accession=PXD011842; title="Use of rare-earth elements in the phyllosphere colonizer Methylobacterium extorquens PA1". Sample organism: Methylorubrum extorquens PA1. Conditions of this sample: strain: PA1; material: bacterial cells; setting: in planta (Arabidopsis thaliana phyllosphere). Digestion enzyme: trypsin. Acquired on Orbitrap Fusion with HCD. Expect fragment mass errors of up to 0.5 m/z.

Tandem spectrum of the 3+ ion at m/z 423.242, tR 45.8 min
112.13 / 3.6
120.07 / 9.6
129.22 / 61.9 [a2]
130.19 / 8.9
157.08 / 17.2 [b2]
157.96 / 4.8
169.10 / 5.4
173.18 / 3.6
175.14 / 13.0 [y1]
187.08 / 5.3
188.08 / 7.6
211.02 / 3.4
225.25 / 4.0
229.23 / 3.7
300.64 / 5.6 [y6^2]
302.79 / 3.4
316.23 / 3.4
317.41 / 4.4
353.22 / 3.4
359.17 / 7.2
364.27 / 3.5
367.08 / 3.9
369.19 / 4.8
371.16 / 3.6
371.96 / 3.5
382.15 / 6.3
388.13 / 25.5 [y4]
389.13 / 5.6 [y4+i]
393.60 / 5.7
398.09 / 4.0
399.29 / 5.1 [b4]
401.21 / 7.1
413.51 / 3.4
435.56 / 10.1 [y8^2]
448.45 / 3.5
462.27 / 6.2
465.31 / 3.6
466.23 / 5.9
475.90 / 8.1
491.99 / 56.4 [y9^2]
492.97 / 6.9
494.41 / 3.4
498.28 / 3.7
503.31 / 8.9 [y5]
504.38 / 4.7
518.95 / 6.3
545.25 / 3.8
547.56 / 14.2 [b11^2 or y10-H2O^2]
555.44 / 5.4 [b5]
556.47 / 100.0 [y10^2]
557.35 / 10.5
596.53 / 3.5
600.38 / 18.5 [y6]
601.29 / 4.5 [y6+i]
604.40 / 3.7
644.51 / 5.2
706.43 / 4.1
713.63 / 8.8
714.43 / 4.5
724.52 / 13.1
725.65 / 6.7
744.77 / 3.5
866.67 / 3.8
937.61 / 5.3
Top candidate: GVELRIPDAAAR
Confidence: almost certain
Could also be: nothing close
Calculated monoisotopic mass: 1266.7044 Da
Species: Methylorubrum extorquens
Measured neutral mass: 1266.704 Da
Order not shown by the fragments: G1-V2